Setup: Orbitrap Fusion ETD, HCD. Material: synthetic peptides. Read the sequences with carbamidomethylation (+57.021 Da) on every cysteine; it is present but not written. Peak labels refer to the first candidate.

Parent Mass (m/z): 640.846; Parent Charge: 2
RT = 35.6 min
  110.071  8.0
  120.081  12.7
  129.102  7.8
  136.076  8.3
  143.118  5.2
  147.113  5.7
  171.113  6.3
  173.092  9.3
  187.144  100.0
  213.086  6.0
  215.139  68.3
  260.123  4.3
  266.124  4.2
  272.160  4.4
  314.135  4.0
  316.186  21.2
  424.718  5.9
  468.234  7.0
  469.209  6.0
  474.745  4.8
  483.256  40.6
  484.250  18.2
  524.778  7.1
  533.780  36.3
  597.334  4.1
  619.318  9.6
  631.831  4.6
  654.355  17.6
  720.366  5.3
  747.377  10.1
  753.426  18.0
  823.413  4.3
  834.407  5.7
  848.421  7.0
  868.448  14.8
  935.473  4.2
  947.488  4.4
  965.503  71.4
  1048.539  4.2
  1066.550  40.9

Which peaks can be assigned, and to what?
484.250 [y4], 597.334 [y5 +L], 654.355 [y6 +G], 753.426 [y7 +V], 868.448 [y8 +D], 965.503 [y9 +P], 483.256 [y9^2+], 1066.550 [y10 +T], 533.780 [y10^2+], 215.139 [b2 +TI], 316.186 [b3 +T], 947.488 [y9-H2O], 474.745 [y9-NH3^2+], 1048.539 [y10-H2O], 524.778 [y10-H2O^2+], 187.144 [a2], 143.118 [int(GL-CO)], 171.113 [int(GL)], 213.086 [int(PD)], 266.124 [int(HQ)], 314.135 [int(TPD)], 619.318 [int(PDVGLH)], 110.071 [H immonium]

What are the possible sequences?
#1 TITPDVGLHQSL | 0.99

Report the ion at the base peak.
Peak m/z 187.144 -> a2: the first 2 residues (TI), charge 1+, minus CO.

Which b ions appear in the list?
b2 and b3.

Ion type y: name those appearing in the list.
y4, y5, y6, y7, y8, y9 and y10.

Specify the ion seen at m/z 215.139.
m/z 215.139 corresponds to b2, i.e. the first 2 residues (TI), charge 1+.